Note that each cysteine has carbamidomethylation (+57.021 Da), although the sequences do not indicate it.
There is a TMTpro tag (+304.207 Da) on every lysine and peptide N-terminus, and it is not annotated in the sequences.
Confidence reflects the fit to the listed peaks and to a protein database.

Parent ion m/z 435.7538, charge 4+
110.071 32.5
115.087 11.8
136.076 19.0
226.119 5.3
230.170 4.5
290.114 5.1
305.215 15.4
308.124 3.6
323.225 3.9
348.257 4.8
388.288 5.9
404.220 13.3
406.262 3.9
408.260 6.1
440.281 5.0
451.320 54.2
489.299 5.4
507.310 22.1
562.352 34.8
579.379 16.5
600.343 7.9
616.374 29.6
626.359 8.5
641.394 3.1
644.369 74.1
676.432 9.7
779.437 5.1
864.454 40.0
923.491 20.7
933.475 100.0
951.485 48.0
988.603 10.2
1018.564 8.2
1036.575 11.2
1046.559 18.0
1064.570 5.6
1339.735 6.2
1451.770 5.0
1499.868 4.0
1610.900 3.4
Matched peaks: [(451.320, "y1"), (579.379, "y2"), (676.432, "y3"), (406.262, "b1"), (507.310, "b2"), (644.369, "b3"), (404.220, "b4^2"), (864.454, "b5"), (951.485, "b6"), (1064.570, "b7"), (562.352, "y2-NH3"), (489.299, "b2-H2O"), (626.359, "b3-H2O"), (933.475, "b6-H2O"), (1046.559, "b7-H2O"), (616.374, "a3"), (923.491, "a6"), (1036.575, "a7"), (226.119, "int PQ"), (290.114, "int YGS-H2O"), (308.124, "int YGS"), (110.071, "imm H"), (136.076, "imm Y"), (305.215, "cleaved tag")]
Rank 1: TTHYGSLPQK, probability 99%
Mods: only the fixed ones
Monoisotopic mass: 1738.9863 Da
Error: -0.1 ppm
Share of listed intensity explained: 86%
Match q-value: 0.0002

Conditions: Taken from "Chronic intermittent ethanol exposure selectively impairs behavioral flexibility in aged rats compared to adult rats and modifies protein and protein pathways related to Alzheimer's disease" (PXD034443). The sample analysed here came from Rattus norvegicus. Sample details: material: hippocampus; time: aged (70 weeks old at start); tmt mix: ethanol gavage and water gavage rats; fraction: 8. The protease used was trypsin. Instrument | Q Exactive HF.